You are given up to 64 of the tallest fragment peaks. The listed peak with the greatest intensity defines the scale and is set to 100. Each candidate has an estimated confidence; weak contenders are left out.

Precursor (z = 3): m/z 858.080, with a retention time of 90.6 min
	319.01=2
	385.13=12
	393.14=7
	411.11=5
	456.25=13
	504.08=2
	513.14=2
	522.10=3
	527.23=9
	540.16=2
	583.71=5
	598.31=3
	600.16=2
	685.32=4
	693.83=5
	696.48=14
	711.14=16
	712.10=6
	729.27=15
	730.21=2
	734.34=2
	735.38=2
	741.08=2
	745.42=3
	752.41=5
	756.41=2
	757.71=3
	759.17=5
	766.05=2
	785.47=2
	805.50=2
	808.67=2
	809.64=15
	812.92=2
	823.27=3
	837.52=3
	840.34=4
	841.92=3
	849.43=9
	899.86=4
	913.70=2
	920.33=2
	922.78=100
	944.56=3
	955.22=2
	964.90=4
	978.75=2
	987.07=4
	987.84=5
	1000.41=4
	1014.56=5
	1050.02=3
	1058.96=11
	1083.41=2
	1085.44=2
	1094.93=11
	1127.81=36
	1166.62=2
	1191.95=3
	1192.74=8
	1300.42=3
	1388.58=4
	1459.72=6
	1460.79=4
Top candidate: (+42.01)-M(+15.99)EPPSEPEPEPQPLAEASAAAPLR
P(correct): 0.99
Modifications: acetylation on the N-terminus and oxidation on M1
Elemental formula: C111H174N28O40S
Monoisotopic mass: 2571.2163 Da
Explained intensity: 73%
Bonds covered: 14 of 23
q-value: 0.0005
Residues whose order the peaks leave open: P7-E8, P9-E10, P11-Q12, P13-E16, P22-R24
Peak identities: 922.78 -> y18(2+), 1127.81 -> y22(2+), 711.14 -> b6-H2O, 809.64 -> y16(2+), 729.27 -> b6, 696.48 -> y14(2+), 456.25 -> y4, 385.13 -> y3, 1094.93 -> b21(2+), 1058.96 -> b20(2+), 527.23 -> y5, 712.10 -> b6-H2O 13C, 987.84 -> b18(2+), 583.71 -> y12(2+), 685.32 -> y7, 987.07 -> y19(2+), 1388.58 -> b12-H2O, 899.86 -> b16-H2O(2+), 598.31 -> y6, 1191.95 -> y23(2+), 1050.02 -> b20-H2O(2+), 944.56 -> b17(2+), 730.21 -> b6 13C, 756.41 -> y8, 1166.62 -> y12, 1085.44 -> b21-H2O(2+), 600.16 -> b5, 955.22 -> b8, 513.14 -> b4, 319.01 -> b2

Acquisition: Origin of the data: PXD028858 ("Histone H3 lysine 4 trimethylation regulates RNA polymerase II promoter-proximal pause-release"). The biological source of the sample is Mus musculus. Recorded for this sample: strain: E14 embryonic stem cells, DPY30-mAID; material: cells; extract: immunoprecipitate; mixed conditions: vehicle (DMSO) 0 h and auxin 8 h; anti-RNA polymerase II and IgG control pull-downs. The proteins had been digested by trypsin. The instrument in this experiment was Orbitrap Fusion Lumos; ions were fragmented by CID. Fragment m/z values are accurate only to about 0.5.